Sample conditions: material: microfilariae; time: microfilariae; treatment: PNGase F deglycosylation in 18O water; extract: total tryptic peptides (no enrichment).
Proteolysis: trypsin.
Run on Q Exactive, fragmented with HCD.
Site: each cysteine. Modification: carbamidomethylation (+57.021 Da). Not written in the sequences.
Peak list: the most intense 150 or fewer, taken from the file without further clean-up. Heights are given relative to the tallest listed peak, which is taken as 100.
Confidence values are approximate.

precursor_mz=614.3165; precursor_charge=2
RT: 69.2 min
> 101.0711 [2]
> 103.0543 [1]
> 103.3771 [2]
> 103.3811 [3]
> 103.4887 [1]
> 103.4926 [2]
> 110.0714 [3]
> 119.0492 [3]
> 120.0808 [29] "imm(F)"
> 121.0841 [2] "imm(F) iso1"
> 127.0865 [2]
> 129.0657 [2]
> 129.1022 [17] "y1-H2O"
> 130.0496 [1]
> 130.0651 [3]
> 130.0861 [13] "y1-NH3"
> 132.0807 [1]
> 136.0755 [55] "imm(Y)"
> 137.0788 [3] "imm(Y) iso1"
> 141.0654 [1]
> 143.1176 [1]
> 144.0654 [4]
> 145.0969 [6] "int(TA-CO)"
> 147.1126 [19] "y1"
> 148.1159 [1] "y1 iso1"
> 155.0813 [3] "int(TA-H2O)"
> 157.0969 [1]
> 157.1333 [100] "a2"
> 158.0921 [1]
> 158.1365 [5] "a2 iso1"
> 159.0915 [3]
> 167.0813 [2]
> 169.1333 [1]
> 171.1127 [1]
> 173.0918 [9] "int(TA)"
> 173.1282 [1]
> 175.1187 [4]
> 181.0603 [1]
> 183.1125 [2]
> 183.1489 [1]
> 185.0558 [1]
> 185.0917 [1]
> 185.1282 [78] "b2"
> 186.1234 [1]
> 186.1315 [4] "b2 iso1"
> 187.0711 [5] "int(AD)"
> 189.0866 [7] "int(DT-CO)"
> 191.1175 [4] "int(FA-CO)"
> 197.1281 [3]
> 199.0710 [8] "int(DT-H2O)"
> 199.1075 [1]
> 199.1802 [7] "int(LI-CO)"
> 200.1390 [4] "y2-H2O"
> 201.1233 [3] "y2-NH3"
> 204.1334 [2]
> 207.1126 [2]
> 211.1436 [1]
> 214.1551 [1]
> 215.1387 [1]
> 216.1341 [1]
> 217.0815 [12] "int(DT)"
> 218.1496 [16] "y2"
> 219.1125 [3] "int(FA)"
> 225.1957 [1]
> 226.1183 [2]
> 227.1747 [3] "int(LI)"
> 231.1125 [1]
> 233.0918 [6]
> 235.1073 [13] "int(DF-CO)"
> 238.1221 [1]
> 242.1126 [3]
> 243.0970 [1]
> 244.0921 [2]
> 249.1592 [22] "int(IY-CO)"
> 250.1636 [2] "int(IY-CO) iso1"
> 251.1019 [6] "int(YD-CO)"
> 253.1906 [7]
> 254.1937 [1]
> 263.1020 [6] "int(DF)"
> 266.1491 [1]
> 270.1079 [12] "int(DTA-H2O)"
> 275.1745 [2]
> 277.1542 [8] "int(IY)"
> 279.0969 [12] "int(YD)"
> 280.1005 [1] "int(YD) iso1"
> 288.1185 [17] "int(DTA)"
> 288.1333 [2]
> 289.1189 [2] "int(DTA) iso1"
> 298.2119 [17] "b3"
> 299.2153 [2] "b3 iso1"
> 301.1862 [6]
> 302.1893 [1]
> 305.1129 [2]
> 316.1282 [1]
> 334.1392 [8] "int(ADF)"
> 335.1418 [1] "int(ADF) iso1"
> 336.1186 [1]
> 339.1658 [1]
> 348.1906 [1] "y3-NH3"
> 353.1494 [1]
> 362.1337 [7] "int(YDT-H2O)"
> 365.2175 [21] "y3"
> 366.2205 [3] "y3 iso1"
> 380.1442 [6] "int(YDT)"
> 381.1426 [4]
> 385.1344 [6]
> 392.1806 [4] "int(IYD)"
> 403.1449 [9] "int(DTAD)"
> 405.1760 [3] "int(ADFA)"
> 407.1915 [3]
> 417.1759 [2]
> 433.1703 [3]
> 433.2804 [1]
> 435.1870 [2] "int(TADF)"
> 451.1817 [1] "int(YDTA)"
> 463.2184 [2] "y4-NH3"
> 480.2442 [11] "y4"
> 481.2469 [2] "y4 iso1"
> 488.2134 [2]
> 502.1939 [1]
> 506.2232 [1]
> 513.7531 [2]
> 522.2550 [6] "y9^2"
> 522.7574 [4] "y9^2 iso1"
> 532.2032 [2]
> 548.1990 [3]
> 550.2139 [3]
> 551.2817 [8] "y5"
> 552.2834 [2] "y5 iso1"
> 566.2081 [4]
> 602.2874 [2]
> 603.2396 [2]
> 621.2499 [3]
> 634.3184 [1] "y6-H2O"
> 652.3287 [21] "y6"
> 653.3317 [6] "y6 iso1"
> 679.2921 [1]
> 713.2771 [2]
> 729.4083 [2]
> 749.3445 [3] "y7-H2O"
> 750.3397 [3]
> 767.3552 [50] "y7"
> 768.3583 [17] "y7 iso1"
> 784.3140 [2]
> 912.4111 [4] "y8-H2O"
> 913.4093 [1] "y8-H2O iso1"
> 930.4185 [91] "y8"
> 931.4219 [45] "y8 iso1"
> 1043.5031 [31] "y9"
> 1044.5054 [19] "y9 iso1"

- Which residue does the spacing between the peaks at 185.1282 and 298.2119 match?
  A residue mass of 113.0841, that of leucine or isoleucine (L/I), matches the observed gap of 113.0837.

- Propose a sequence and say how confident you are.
  ALIYDTADFAK
Match probability: 99%